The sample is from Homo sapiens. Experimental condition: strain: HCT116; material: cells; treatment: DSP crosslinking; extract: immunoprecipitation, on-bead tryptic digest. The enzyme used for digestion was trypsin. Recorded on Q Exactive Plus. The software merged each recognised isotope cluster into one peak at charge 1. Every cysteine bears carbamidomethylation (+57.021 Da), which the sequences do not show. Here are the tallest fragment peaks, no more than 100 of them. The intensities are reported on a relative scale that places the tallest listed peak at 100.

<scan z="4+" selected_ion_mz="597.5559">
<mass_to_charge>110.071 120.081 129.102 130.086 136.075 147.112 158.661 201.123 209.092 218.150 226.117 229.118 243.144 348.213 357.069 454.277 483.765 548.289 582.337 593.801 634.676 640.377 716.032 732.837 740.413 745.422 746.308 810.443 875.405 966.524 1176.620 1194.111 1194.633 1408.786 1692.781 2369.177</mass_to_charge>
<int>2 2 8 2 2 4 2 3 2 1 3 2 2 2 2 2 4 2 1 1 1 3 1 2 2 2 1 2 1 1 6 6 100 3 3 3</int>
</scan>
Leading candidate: NKLDCDINKFTDLDLQHVAK (high)
Mass error: -0.3 ppm; Explained intensity: 22%; Protein: Peroxisomal ATPase PEX1 (PEX1, O43933); Location: 755-774; Organism: Homo sapiens; Neutral mass: 2386.194 Da
Assigned peaks: Imm-H 110.071; Imm-F 120.081; y1-H2O 129.102; y1-NH3 130.086; y1 147.112; y2-NH3 201.123; y2 218.150; b2-NH3 226.117; b2 243.144; y6++ 348.213; y4 454.277; y5 582.337; b12++ 732.837; b6 746.308; y7 810.443; b14 1692.781